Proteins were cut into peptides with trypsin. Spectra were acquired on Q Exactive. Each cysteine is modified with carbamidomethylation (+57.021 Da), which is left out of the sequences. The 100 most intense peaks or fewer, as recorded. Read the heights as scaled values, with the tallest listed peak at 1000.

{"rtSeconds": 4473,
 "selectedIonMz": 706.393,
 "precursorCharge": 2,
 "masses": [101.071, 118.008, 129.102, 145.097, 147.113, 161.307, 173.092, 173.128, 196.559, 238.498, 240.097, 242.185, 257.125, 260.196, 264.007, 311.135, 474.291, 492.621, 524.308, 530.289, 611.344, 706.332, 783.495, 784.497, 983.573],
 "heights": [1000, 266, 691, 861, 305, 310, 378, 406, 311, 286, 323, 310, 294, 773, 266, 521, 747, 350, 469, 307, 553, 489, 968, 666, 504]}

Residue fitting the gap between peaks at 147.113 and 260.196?
For a gap of 113.083, the match is leucine or isoleucine (L/I), with residue mass 113.084.

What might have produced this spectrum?
TAQQAEPLVVDLK [confident]

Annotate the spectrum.
immonium Q = 101.071 | y_1-H2O+ = 129.102 | a_2+ = 145.097 | y_1+ = 147.113 | b_2+ = 173.092 | y_2-H2O+ = 242.185 | int(QQ) = 257.125 | y_2+ = 260.196 | y_4+ = 474.291 | int(PLVVD) = 524.308 | y_11-H2O++ = 611.344 | y_7+ = 783.495 | y_7+ M+1 = 784.497 | y_9+ = 983.573

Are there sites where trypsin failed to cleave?
It has none.

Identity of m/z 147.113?
Ion y_1+ is the peak at m/z 147.113: the last residue (K), charge 1+.

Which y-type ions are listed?
y1, y2, y4, y7 and y9.